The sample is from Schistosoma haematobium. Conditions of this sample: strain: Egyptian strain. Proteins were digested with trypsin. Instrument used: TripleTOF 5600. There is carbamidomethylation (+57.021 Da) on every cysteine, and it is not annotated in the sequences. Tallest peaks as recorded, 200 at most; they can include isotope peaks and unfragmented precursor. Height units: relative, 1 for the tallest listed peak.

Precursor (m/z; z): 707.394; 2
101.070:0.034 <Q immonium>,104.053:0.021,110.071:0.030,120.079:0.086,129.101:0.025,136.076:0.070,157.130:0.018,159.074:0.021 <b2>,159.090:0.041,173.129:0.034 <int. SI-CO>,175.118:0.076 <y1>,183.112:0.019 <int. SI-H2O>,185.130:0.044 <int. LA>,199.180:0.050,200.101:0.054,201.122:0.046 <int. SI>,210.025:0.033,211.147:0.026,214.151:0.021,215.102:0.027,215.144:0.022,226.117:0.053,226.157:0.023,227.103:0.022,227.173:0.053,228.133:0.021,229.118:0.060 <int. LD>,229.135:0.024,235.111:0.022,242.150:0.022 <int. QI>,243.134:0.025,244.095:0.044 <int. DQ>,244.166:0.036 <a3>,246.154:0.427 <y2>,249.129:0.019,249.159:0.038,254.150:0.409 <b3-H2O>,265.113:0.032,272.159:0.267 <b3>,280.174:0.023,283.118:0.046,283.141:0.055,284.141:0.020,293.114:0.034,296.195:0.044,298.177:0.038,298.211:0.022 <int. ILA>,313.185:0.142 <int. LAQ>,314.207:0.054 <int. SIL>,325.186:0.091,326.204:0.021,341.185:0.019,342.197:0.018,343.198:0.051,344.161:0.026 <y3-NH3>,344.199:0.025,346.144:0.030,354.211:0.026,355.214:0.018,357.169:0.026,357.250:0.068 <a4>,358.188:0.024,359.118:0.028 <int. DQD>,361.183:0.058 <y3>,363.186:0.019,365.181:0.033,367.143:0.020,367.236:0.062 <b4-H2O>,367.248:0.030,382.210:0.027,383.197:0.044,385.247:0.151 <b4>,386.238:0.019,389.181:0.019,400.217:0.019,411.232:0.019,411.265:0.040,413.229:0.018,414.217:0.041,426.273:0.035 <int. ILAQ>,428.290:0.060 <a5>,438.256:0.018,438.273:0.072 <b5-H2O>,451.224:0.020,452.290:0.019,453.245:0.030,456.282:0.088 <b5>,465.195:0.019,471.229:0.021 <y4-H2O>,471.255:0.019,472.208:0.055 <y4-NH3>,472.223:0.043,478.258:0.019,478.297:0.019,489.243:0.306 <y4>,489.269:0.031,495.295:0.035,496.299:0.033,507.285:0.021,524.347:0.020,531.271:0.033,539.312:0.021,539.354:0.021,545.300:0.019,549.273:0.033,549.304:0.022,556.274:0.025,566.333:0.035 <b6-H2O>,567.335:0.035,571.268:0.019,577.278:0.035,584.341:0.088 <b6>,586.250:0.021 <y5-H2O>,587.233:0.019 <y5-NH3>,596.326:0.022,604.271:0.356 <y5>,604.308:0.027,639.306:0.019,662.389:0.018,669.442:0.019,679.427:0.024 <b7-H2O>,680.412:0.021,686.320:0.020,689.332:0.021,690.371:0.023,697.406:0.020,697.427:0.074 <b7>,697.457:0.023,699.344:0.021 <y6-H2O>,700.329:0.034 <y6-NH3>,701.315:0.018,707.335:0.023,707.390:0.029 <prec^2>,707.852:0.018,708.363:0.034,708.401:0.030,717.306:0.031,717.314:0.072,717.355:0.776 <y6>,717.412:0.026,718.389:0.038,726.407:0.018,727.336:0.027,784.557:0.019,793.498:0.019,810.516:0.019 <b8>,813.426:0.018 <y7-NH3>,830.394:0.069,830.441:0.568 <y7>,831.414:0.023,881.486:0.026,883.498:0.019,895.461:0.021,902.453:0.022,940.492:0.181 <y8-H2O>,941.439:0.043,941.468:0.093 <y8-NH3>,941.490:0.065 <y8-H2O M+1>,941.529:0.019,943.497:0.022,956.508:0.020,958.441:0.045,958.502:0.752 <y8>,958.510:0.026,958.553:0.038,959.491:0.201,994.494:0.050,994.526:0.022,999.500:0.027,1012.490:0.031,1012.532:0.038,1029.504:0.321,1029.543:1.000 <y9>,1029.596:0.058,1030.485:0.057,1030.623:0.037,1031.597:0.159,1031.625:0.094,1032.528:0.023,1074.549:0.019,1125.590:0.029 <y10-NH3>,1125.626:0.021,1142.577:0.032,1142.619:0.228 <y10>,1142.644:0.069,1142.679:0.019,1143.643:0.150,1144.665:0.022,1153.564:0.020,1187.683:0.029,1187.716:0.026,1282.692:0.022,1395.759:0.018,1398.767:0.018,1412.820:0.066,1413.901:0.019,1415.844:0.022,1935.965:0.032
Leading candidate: ASILAQILDQDAR
Estimated probability: 0.99
PTMs: none
Formula: C60H104N18O21
Intensity explained: 58%
Bond coverage: 11 of 12
Neutral mass: 1412.773 Da
Residues whose order the peaks leave open: A1-S2